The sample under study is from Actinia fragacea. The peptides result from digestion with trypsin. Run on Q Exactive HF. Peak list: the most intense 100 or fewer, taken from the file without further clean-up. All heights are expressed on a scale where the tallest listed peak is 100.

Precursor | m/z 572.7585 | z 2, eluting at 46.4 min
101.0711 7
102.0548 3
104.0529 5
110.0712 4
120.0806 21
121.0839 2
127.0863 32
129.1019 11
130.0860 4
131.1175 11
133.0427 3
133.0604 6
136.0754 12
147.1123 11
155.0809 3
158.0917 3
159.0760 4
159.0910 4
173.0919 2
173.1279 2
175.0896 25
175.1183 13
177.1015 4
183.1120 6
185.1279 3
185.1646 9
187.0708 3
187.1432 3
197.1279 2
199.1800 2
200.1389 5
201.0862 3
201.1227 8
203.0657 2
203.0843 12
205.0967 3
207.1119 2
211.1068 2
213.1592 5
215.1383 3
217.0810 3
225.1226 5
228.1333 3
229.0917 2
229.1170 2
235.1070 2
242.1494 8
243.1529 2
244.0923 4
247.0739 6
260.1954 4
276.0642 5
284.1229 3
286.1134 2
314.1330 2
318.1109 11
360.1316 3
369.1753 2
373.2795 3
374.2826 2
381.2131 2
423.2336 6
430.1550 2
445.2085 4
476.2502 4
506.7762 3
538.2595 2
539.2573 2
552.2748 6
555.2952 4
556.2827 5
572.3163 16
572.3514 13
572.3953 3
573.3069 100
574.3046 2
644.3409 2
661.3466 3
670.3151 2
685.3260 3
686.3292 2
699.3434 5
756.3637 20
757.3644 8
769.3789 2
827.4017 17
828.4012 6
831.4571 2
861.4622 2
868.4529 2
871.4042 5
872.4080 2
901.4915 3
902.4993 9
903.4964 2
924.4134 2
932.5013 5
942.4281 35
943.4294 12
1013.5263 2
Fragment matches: immonium E at 102.0548, immonium M at 104.0529, immonium F at 120.0806, immonium F iso1 at 121.0839, y1-NH3 at 158.0917, a2 at 175.0896, y1 at 175.1183, b2 at 203.0843, internal-DAG at 244.0923, b3 at 318.1109, y3 at 423.2336, y4 at 552.2748, y5 at 699.3434, y6 at 756.3637, y6 iso1 at 757.3644, y7 at 827.4017, y7 iso1 at 828.4012, y8-H2O at 924.4134, y8 at 942.4281, y8 iso1 at 943.4294
Plausible peptides:
1. AMDAGFETFR - 99%
Modifications: none
Monoisotopic mass: 1143.5019 Da
Mass error: +0.5 ppm
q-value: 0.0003
Precursor neutral mass: 1143.502 Da
Order not fixed by the main ion series: A1-M2, T8-F9